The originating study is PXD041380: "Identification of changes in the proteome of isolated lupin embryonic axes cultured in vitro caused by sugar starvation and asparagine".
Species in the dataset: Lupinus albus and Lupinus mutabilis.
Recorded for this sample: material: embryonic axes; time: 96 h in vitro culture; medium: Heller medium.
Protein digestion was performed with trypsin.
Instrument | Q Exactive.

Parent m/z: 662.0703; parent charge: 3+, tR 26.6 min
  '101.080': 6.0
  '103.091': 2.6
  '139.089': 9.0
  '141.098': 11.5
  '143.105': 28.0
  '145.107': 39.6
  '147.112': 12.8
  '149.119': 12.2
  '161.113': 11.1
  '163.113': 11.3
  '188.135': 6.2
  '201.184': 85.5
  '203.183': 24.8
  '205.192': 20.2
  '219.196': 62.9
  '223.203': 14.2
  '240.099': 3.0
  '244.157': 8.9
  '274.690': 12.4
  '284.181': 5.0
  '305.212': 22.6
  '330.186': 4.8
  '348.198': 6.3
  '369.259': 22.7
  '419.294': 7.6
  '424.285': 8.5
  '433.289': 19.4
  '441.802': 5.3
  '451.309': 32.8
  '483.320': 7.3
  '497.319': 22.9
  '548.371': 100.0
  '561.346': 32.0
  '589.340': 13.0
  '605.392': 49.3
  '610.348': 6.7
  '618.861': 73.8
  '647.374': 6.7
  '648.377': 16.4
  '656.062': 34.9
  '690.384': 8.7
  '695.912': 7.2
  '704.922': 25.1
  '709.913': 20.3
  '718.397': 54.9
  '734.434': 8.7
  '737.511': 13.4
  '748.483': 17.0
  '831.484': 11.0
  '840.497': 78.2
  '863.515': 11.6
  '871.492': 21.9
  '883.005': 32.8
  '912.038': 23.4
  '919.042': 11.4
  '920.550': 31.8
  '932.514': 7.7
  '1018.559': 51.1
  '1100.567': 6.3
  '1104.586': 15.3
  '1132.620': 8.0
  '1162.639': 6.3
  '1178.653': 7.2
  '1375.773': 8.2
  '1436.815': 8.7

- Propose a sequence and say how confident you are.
  (+304.21)-K(+304.21)QQQDSLPK(+304.21), probability 0.99

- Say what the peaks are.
  274.690 y2^2
305.212 cleaved tag
369.259 b1^2
424.285 b2-18^2
433.289 b2^2
497.319 b3^2
548.371 y2
561.346 b4^2
610.348 b5-17^2
618.861 b5^2
656.062 prec-18^3
709.913 b7-18^2
737.511 b1
748.483 y4
863.515 y5
1436.815 b7

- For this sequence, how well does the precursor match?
  Error in ppm: +0.5 (calculated m/z 662.0700).